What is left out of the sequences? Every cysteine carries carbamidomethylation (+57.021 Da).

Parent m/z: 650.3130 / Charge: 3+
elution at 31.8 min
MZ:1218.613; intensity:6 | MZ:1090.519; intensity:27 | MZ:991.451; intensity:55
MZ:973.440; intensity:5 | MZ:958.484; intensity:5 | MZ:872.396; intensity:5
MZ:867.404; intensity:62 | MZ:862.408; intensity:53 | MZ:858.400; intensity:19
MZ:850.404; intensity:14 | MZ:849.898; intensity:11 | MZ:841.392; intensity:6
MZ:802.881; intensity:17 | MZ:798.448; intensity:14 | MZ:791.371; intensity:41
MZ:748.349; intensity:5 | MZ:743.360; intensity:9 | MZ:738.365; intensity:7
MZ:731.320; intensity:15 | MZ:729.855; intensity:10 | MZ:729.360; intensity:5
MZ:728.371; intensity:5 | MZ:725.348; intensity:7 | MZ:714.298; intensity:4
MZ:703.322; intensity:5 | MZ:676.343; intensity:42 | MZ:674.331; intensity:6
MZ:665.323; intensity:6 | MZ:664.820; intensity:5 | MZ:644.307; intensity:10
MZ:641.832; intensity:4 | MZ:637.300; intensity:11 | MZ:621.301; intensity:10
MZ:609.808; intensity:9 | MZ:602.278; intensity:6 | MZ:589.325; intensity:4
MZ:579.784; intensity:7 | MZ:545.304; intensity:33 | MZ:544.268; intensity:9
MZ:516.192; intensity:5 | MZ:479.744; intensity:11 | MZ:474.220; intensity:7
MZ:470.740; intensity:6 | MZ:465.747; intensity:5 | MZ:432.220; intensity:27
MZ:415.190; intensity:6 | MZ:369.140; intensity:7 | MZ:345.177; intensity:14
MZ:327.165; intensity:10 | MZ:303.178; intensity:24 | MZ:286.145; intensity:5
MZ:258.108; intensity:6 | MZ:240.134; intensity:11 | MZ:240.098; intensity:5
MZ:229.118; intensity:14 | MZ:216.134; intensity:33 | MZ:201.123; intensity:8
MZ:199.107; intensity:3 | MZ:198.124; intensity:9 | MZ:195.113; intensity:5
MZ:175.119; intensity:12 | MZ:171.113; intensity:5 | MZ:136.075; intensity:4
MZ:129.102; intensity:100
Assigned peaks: 175.119 = y1 +R; 303.178 = y2 +Q; 432.220 = y3 +Q(deam); 545.304 = y4 +I; 676.343 = y5 +M; 791.371 = y6 +D; 862.408 = y7 +A; 991.451 = y8 +E; 1090.519 = y9 +V; 1218.613 = y10 +K; 609.808 = y10^2; 674.331 = y11^2 +E; 738.365 = y12^2 +Q; 802.881 = y13^2 +E; 867.404 = y14^2 +E; 621.301 = y15^3 +K; 216.134 = b2 +SK; 345.177 = b3 +E; 474.220 = b4 +E; 602.278 = b5 +Q; 731.320 = b6 +E; 958.484 = b8 +KV; 479.744 = b8^2; 544.268 = b9^2 +E; 579.784 = b10^2 +A; 637.300 = b11^2 +D; 415.190 = y3-NH3; 973.440 = y8-H2O; 665.323 = y11-H2O^2; 729.360 = y12-H2O^2; 729.855 = y12-NH3^2; 858.400 = y14-H2O^2; 198.124 = b2-H2O; 199.107 = b2-NH3; 327.165 = b3-H2O; 714.298 = b6-NH3; 470.740 = b8-H2O^2; 703.322 = a6; 644.307 = parent-H2O^3; 201.123 = internal-VE-CO; 229.118 = internal-VE; 240.098 = internal-EQ-H2O; 258.108 = internal-EQ; 516.192 = internal-EEQE
Proposed sequence: SKEEQEKVEADMIQ(deam)QR
Match probability: 0.95
Alternative assignments: none close
Theoretical neutral mass: 1947.9208 Da | Precursor error: -1.8 ppm | Organism: Homo sapiens | Neutral mass: 1947.917 Da

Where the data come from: The biological source of the sample is Homo sapiens. The digest was prepared with trypsin. Fragmentation was done with HCD.